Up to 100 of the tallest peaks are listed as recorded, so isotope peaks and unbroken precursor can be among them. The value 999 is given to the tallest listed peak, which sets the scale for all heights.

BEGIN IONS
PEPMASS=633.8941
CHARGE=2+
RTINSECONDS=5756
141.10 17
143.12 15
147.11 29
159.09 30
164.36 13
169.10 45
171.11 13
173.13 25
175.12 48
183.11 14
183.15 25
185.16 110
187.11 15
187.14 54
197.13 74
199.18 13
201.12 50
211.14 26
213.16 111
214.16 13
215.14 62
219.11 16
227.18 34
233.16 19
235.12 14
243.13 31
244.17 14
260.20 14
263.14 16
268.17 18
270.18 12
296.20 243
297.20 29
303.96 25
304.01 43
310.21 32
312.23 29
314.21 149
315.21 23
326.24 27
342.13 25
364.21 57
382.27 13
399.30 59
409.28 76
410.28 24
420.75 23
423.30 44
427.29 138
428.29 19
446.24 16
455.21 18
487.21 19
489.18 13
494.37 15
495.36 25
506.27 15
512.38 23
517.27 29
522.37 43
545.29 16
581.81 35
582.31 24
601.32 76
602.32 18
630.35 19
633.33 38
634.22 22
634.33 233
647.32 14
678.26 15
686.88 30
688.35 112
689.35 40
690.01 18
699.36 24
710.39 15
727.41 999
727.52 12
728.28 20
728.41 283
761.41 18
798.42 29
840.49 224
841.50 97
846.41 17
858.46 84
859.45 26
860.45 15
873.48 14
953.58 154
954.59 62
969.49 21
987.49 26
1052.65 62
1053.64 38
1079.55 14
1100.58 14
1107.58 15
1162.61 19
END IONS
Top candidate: LTVLLPLAAAER - very high
Mods: none | Formula: C58H103N15O16 | Mass error: +2.3 ppm | Intensity explained: 67% | Bond coverage: 8 of 11 | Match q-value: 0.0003 | Protein match: Hexosyltransferase (CHPF, E1BMM8) | Residues: 508-519 | Protein's organism: Bos taurus | Precursor neutral mass: 1265.774 Da | Order taken from the database: L1-T2, A9-E11
Ions assigned: 173.13 internal-TV-CO, 175.12 y1, 183.11 internal-TV-H2O, 183.15 internal-LP-CO, 185.16 internal-VL-CO, 187.14 a2, 197.13 b2-H2O, 199.18 internal-LL-CO, 201.12 internal-TV, 211.14 internal-LP, 213.16 internal-VL, 214.16 internal-VL isotope, 215.14 b2, 227.18 internal-LL, 296.20 b3-H2O, 297.20 b3-H2O isotope, 314.21 b3, 315.21 b3 isotope, 326.24 internal-VLL, 364.21 y7++, 399.30 a4, 409.28 b4-H2O, 410.28 b4-H2O isotope, 420.75 y8++, 423.30 internal-VLLP, 427.29 b4, 428.29 b4 isotope, 446.24 y4, 517.27 y5, 522.37 b5-H2O, 630.35 y6, 710.39 y7-NH3, 727.41 y7, 728.41 y7 isotope, 840.49 y8, 841.50 y8 isotope, 953.58 y9, 954.59 y9 isotope, 1052.65 y10

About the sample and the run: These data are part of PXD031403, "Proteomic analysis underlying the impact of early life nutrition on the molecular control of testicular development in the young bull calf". Sampled organism(s): Bos taurus. Sample conditions: material: testes parenchyma. Proteins were cut into peptides with trypsin. The spectra come from Q Exactive, and fragmentation was by HCD.